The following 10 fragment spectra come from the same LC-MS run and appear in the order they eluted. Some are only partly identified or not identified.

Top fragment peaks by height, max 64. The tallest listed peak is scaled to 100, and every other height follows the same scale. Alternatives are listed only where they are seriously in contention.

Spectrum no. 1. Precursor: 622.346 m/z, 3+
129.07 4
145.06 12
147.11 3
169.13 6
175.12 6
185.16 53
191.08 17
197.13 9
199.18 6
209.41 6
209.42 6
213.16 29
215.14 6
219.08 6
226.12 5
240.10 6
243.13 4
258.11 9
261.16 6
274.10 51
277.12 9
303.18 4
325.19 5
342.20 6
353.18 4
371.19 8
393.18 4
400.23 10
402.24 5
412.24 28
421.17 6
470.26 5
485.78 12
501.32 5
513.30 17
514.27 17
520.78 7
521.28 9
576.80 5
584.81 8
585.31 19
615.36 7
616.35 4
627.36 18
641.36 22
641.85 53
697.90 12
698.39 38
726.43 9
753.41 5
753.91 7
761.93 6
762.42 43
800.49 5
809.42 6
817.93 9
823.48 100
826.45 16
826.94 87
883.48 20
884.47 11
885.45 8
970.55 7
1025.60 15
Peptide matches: {"VLEQIIQRPGDN(+0.98)VVAGR": "likely", "VLEQIIQ(+0.98)RPGDNVVAGR": "long shot"}
The site of the modification is ambiguous.
Labelled peaks, assuming the first:
* 129.07 = int AG
* 175.12 = y1
* 185.16 = a2
* 213.16 = b2
* 215.14 = int LE-CO
* 240.10 = int EQ-H2O
* 243.13 = int LE
* 258.11 = int EQ
* 303.18 = y3
* 342.20 = b3
* 353.18 = int LEQ-H2O
* 371.19 = int LEQ
* 402.24 = y4
* 470.26 = b4
* 501.32 = y5
* 521.28 = y10++
* 576.80 = y11-NH3++
* 585.31 = y11++
* 616.35 = y6
* 641.85 = y12++
* 698.39 = y13++
* 753.41 = y14-H2O++
* 753.91 = y14-NH3++
* 762.42 = y14++
* 817.93 = y15-H2O++
* 826.94 = y15++
* 883.48 = y16++
* 885.45 = y9

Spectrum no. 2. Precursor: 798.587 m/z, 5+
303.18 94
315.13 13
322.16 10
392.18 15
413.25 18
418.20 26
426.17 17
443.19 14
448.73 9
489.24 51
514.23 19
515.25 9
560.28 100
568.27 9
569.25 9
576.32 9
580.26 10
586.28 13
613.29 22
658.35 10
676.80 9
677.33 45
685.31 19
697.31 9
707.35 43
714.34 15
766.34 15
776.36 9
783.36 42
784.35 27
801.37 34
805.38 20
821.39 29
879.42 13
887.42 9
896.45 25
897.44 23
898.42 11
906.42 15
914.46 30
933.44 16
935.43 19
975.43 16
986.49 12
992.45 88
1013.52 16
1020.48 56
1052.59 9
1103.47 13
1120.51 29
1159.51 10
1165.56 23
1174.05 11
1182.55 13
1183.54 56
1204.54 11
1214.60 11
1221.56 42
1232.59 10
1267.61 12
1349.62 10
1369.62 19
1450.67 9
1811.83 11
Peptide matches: {"ALTDNAQSLVN(+0.98)GAAQAVYNKFPYTTQTQGNNFAADQR": "very likely", "ALTDNAQSLVNGAAQ(+0.98)AVYNKFPYTTQTQGNNFAADQR": "long shot"}
Modifications: deamidation on N11
Formula: C172H262N50O60
Calculated mass: 3987.8987 Da
Labelled peaks, assuming the first:
* 303.18 = y2
* 315.13 = int ADQ
* 418.20 = y3
* 489.24 = y4
* 515.25 = b5
* 560.28 = y5
* 568.27 = b6-H2O
* 569.25 = b6-NH3
* 586.28 = b6
* 697.31 = b7-NH3
* 707.35 = y6
* 714.34 = b7
* 776.36 = y14++
* 783.36 = b8-H2O
* 784.35 = b8-NH3
* 801.37 = b8
* 821.39 = y7
* 896.45 = b9-H2O
* 897.44 = b9-NH3
* 906.42 = y16++
* 914.46 = b9
* 935.43 = y8
* 975.43 = y9-NH3
* 992.45 = y9
* 1013.52 = b10
* 1120.51 = y10
* 1174.05 = y20-NH3++
* 1182.55 = y20++
* 1204.54 = y11-NH3
* 1221.56 = y11
* 1267.61 = y22++
* 1349.62 = y12
* 1450.67 = y13
* 1811.83 = y16

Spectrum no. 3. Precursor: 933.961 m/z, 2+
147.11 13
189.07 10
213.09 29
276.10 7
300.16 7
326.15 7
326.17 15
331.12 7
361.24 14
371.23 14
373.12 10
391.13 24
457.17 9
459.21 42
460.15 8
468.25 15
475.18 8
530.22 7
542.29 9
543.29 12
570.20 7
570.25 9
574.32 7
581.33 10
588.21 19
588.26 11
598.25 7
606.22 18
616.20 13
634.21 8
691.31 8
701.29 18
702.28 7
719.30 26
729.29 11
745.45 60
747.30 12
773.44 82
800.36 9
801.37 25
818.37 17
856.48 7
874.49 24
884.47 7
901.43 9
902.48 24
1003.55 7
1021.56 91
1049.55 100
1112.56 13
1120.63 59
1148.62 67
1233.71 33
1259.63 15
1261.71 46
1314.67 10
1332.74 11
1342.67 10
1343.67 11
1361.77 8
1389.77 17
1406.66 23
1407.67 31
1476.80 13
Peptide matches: {"MGSDSGALVFEPS(+27.99)TVTIK": "toss-up", "MGSDSGALVFEPST(+27.99)VTIK": "long shot"}
The site of the modification is ambiguous.
Labelled peaks, assuming the first:
* 147.11 = y1
* 189.07 = b2
* 213.09 = int PS(+27.99)
* 276.10 = b3
* 331.12 = int DSGA
* 361.24 = y3
* 373.12 = b4-H2O
* 391.13 = b4
* 460.15 = b5-H2O
* 588.21 = b7-H2O
* 606.22 = b7
* 691.31 = a8
* 701.29 = b8-H2O
* 719.30 = b8
* 773.44 = y7
* 800.36 = b9-H2O
* 818.37 = b9
* 884.47 = y8-H2O
* 902.48 = y8
* 1049.55 = y9
* 1148.62 = y10
* 1261.71 = y11
* 1332.74 = y12
* 1389.77 = y13
* 1476.80 = y14

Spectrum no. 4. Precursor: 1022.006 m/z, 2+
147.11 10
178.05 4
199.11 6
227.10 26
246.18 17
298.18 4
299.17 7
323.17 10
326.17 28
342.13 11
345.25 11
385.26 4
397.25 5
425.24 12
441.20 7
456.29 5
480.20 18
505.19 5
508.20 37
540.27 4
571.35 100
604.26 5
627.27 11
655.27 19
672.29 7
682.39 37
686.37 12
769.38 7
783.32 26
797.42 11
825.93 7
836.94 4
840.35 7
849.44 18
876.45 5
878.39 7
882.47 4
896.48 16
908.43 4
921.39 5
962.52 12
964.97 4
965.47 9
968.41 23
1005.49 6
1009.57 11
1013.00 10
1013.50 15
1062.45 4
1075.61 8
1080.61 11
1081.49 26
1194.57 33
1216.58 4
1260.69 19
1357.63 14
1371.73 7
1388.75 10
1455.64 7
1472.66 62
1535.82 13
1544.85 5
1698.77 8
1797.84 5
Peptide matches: {"C(+39.99)LGGHFQGQLIYDPEVVK": "likely"}
Labelled peaks:
* 147.11 = y1
* 199.11 = int PE-CO
* 227.10 = int PE
* 246.18 = y2
* 299.17 = int GQL
* 326.17 = int PEV
* 342.13 = int DPE
* 345.25 = y3
* 425.24 = int PEVV
* 441.20 = int DPEV
* 480.20 = a5
* 505.19 = int YDPE
* 508.20 = b5
* 571.35 = y5
* 627.27 = a6
* 655.27 = b6
* 686.37 = y6
* 783.32 = b7
* 836.94 = y14++
* 840.35 = b8
* 849.44 = y7
* 962.52 = y8
* 968.41 = b9
* 1013.00 = precursor-H2O++
* 1013.50 = precursor-NH3++
* 1075.61 = y9
* 1081.49 = b10
* 1194.57 = b11
* 1260.69 = y11
* 1357.63 = b12
* 1371.73 = y12-NH3
* 1388.75 = y12
* 1455.64 = b13-NH3
* 1472.66 = b13
* 1535.82 = y13
* 1698.77 = b15
* 1797.84 = b16

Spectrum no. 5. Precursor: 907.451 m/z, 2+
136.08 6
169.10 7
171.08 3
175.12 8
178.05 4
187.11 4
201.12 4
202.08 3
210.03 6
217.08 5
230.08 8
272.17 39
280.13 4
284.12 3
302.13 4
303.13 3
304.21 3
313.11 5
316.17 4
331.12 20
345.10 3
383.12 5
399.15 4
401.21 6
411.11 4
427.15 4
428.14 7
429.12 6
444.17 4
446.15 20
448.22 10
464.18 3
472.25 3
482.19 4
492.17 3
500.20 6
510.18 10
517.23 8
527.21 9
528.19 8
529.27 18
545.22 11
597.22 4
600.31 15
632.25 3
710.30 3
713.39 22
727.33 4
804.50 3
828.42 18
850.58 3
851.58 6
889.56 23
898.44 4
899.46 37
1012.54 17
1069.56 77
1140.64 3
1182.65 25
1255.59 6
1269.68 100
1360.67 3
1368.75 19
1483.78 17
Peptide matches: {"TN(+0.98)NN(+0.98)VSLGLADLAGAEPR": "very likely"}
Modifications: deamidation on N2 and deamidation on N4
Formula: C75H124N22O30
Calculated mass: 1812.8854 Da
Labelled peaks:
* 169.10 = int VS-H2O
* 175.12 = y1
* 187.11 = int VS
* 201.12 = int SL
* 202.08 = int N(+0.98)N-CO
* 217.08 = b2
* 230.08 = int N(+0.98)N
* 272.17 = y2
* 284.12 = int N(+0.98)VS-H2O
* 302.13 = int N(+0.98)VS
* 303.13 = a3
* 313.11 = b3-H2O
* 331.12 = b3
* 345.10 = int N(+0.98)NN(+0.98)
* 401.21 = y3
* 428.14 = b4-H2O
* 429.12 = b4-NH3
* 444.17 = int N(+0.98)NN(+0.98)V
* 446.15 = b4
* 472.25 = y4
* 517.23 = a5
* 527.21 = b5-H2O
* 528.19 = b5-NH3
* 529.27 = y5
* 545.22 = b5
* 600.31 = y6
* 632.25 = b6
* 713.39 = y7
* 727.33 = b7-H2O
* 828.42 = y8
* 898.44 = precursor-H2O++
* 899.46 = y9
* 1012.54 = y10
* 1069.56 = y11
* 1182.65 = y12
* 1269.68 = y13
* 1368.75 = y14
* 1483.78 = y15

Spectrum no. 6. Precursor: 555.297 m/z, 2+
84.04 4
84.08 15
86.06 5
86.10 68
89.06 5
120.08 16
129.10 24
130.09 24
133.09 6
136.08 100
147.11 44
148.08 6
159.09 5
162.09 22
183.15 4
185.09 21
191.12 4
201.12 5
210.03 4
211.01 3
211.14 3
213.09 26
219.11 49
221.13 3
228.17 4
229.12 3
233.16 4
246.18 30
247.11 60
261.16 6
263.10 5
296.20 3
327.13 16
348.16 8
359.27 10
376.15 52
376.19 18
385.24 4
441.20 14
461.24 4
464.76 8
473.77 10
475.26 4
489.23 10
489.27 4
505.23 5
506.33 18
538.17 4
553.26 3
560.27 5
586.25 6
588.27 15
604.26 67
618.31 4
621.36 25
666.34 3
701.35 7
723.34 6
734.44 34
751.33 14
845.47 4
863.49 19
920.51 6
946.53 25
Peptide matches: {"(+26.02)-YGEIDFLVK": "very likely"}
Modifications: an acetaldehyde adduct on the N-terminus
Calculated mass: 1108.5805 Da
Labelled peaks:
* 84.04 = imm. E-H2O
* 84.08 = imm. K-NH3
* 86.10 = imm. L/I
* 120.08 = imm. F
* 129.10 = y1-H2O
* 130.09 = y1-NH3
* 136.08 = imm. Y
* 147.11 = y1
* 162.09 = a1
* 201.12 = int ID-CO
* 219.11 = a2
* 228.17 = y2-H2O
* 229.12 = int ID
* 233.16 = int FL-CO
* 246.18 = y2
* 247.11 = b2
* 261.16 = int FL
* 263.10 = int DF
* 348.16 = a3
* 359.27 = y3
* 376.15 = b3
* 376.19 = int IDF
* 461.24 = a4
* 475.26 = int DFLV
* 489.23 = b4
* 489.27 = int IDFL
* 505.23 = int EIDF
* 506.33 = y4
* 586.25 = b5-H2O
* 604.26 = b5
* 621.36 = y5
* 723.34 = a6
* 734.44 = y6
* 751.33 = b6
* 845.47 = y7-H2O
* 863.49 = y7
* 920.51 = y8

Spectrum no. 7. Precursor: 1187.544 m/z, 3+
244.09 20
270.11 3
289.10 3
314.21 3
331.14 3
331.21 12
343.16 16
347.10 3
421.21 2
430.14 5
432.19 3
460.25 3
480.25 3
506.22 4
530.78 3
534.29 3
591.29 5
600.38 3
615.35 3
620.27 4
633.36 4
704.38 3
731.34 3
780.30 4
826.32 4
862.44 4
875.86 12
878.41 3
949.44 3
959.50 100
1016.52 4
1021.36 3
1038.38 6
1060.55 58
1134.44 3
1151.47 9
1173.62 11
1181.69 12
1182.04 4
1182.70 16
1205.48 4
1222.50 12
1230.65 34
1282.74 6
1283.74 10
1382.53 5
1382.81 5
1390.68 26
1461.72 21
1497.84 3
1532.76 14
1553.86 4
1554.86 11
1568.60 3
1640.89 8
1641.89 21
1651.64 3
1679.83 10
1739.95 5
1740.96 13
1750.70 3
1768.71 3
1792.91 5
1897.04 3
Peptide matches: {"DQVYNC(+57.02)EELAC(+57.02)GETVLFAAC(+57.02)GITPGTLMEGVR": "near certain"}
Modifications: carbamidomethylation on C6, carbamidomethylation on C11 and carbamidomethylation on C20
Formula: C150H238N40O52S4
Calculated mass: 3559.6092 Da
Labelled peaks:
* 244.09 = b2
* 289.10 = int AC(+57.02)G
* 314.21 = int TVL
* 331.14 = int C(+57.02)GI
* 331.21 = y3
* 343.16 = b3
* 347.10 = int C(+57.02)GE
* 432.19 = int C(+57.02)GIT
* 460.25 = y4
* 480.25 = y9++
* 506.22 = b4
* 530.78 = y10++
* 591.29 = y5
* 620.27 = b5
* 704.38 = y6
* 780.30 = b6
* 862.44 = y8
* 959.50 = y9
* 1021.36 = b8-NH3
* 1038.38 = b8
* 1060.55 = y10
* 1134.44 = b9-NH3
* 1151.47 = b9
* 1173.62 = y11
* 1205.48 = b10-NH3
* 1222.50 = b10
* 1230.65 = y12
* 1382.53 = b11
* 1390.68 = y13
* 1461.72 = y14
* 1532.76 = y15
* 1568.60 = b13
* 1651.64 = b14-H2O
* 1679.83 = y16
* 1750.70 = b15-H2O
* 1768.71 = b15
* 1792.91 = y17

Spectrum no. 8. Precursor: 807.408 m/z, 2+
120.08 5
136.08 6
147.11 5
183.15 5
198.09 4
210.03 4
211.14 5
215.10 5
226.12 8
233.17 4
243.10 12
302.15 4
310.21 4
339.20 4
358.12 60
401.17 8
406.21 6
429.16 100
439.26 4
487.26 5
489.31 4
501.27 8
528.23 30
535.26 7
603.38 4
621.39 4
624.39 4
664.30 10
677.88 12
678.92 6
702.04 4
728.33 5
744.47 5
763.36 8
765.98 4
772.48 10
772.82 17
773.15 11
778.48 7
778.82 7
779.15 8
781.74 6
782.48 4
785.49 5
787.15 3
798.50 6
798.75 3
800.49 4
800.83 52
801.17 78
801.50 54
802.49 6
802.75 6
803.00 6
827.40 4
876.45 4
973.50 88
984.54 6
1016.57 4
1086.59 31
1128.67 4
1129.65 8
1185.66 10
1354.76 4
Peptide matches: {"(+27.99)-DVDAVLPLVEEC(+57.02)VK": "very likely"}
Modifications: formylation on the N-terminus and carbamidomethylation on C12
Formula: C70H116N16O25S
Calculated mass: 1612.8018 Da
Labelled peaks:
* 147.11 = y1
* 183.15 = int LP-CO
* 211.14 = int LP
* 215.10 = a2
* 243.10 = b2
* 310.21 = int VLP
* 358.12 = b3
* 401.17 = a4
* 406.21 = y3
* 429.16 = b4
* 439.26 = int PLVE
* 487.26 = y8++
* 528.23 = b5
* 535.26 = y4
* 664.30 = y5
* 728.33 = int PLVEEC(+57.02)
* 763.36 = y6
* 876.45 = y7
* 973.50 = y8
* 1086.59 = y9
* 1185.66 = y10

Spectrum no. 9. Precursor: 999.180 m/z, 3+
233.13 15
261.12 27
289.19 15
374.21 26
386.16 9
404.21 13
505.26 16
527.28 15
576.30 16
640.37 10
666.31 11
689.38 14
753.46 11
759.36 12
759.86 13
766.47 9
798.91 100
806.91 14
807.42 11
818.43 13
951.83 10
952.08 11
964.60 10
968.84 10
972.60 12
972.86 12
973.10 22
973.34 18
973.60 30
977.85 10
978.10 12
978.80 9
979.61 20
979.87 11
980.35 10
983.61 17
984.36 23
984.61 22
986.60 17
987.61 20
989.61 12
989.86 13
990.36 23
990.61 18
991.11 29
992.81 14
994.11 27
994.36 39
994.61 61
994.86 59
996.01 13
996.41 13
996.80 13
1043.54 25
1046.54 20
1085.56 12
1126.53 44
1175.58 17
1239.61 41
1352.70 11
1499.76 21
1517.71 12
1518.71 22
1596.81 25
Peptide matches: {"GLADGIILSGWATGSPPNLEDLELATN(+0.98)AAK": "very likely"}
Modifications: deamidation on N27
Formula: C132H211N33O46
Calculated mass: 2994.5186 Da
Labelled peaks:
* 289.19 = y3
* 404.21 = y4
* 505.26 = y5
* 527.28 = b6
* 576.30 = y6
* 640.37 = b7
* 666.31 = int PPNLED
* 689.38 = y7
* 753.46 = b8
* 798.91 = y15++
* 818.43 = y8
* 1046.54 = y10
* 1175.58 = y11
* 1499.76 = y14
* 1596.81 = y15

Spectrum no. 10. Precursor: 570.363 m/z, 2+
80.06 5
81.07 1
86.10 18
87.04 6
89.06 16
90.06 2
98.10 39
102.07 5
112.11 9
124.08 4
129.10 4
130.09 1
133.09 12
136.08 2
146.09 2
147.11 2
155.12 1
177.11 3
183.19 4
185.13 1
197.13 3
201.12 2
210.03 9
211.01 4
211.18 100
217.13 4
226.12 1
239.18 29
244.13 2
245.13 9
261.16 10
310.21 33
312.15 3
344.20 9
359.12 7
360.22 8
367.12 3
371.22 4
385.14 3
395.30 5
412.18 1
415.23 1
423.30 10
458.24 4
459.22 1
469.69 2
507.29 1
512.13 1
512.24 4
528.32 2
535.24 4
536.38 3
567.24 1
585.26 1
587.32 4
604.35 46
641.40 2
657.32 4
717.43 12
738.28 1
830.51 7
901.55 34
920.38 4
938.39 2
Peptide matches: {"(+26.02)-LVALLPFVNK": "very likely"}
Modifications: an acetaldehyde adduct on the N-terminus
Calculated mass: 1138.7114 Da
Labelled peaks:
* 86.10 = imm. L/I
* 112.11 = a1
* 129.10 = y1-H2O
* 130.09 = y1-NH3
* 147.11 = y1
* 185.13 = int AL
* 211.18 = a2
* 217.13 = int PF-CO
* 239.18 = b2
* 244.13 = y2-NH3
* 245.13 = int PF
* 261.16 = y2
* 310.21 = b3
* 344.20 = int PFV
* 360.22 = y3
* 395.30 = a4
* 423.30 = b4
* 458.24 = int PFVN
* 507.29 = y4
* 536.38 = b5
* 587.32 = y5-NH3
* 604.35 = y5
* 717.43 = y6
* 830.51 = y7
* 901.55 = y8

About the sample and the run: The sample was sourced from Synechocystis sp. PCC 6803 substr. GT-I. Recorded for this sample: strain: PCC 6803 substrain GT-I; material: cells; medium: BG-11; setting: turbidostat photobioreactor, artificial day-night light regime, 7% CO2. Proteins were cut into peptides with trypsin. MS2 spectra: HCD, acquired on Q Exactive HF.